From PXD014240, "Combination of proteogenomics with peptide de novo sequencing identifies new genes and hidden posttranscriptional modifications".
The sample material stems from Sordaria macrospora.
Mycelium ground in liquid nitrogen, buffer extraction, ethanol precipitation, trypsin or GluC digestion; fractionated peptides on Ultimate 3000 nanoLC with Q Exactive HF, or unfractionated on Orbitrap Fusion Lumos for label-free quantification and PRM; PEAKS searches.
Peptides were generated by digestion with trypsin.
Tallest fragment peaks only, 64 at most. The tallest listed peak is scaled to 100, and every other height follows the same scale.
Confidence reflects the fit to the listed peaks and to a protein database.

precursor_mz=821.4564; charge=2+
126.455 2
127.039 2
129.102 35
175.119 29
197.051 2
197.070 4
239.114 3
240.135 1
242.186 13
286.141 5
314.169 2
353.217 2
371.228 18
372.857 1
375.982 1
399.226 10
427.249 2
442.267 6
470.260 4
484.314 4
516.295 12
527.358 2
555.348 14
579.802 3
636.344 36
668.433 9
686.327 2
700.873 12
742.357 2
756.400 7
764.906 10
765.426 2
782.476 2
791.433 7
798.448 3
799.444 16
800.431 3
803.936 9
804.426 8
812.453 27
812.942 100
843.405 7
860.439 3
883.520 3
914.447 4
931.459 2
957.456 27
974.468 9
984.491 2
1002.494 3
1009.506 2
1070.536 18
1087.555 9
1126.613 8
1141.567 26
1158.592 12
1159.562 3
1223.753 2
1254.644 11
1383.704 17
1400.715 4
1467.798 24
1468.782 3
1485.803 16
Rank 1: IKEIAINTNEANRR
Conf.: 99%
Elemental formula: C68H120N24O23 | Calculated mass: 1640.8958 Da | Taxon: Sordaria macrospora | Precursor neutral mass: 1640.898 Da
Explained peaks:
m/z 812.942: precursor-NH3++
m/z 636.344: y11++
m/z 175.119: y1
m/z 812.453: precursor-H2O++
m/z 957.456: y8-NH3
m/z 1141.567: y10-NH3
m/z 1467.798: b13
m/z 371.228: b3
m/z 1070.536: y9-NH3
m/z 1383.704: y12-NH3
m/z 555.348: b5
m/z 242.186: b2
m/z 700.873: y12++
m/z 1158.592: y10
m/z 516.295: y4
m/z 1254.644: y11-NH3
m/z 764.906: y13++
m/z 1087.555: y9
m/z 668.433: b6
m/z 974.468: y8
m/z 1126.613: b10
m/z 756.400: y13-NH3++
m/z 843.405: y7-NH3
m/z 442.267: b8++
m/z 1400.715: y12
m/z 484.314: b4
m/z 579.802: y10++
m/z 883.520: b8
m/z 860.439: y7
m/z 527.358: a5
m/z 782.476: b7
m/z 742.357: y6-NH3
m/z 353.217: b3-H2O
m/z 314.169: internal EIA
m/z 427.249: y3-H2O